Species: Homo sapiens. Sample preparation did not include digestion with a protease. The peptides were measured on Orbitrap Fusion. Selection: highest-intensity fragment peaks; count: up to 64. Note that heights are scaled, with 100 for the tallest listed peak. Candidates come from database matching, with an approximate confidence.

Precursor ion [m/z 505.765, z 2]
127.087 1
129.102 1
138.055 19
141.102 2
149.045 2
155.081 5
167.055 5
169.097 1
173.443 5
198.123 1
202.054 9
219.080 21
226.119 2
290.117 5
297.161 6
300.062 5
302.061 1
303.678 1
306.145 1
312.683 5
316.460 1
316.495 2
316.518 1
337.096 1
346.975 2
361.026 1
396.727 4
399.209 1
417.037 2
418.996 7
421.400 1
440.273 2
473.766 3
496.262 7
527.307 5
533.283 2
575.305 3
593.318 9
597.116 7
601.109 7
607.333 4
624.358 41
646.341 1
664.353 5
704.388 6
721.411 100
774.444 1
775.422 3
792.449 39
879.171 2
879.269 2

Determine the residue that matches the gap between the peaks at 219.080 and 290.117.
Measured gap 71.037 versus residue mass 71.037: a match to alanine (A).

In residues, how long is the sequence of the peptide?
It has 9 residues.

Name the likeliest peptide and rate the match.
  AM[+15.9949]APPSHRK | 99%

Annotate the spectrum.
129.102	y1-H2O
141.102	internal AP-CO
155.081	b2-CH4SO
169.097	internal AP
219.080	b2
226.119	b3-CH4SO
290.117	b3
303.678	y5-H2O(2+)
312.683	y5(2+)
396.727	y7(2+)
440.273	y3
473.766	parent-CH4SO(2+)
527.307	y4
575.305	internal PPSHR
607.333	y5-NH3
624.358	y5
704.388	y6-NH3
721.411	y6
774.444	y7-H2O
775.422	y7-NH3
792.449	y7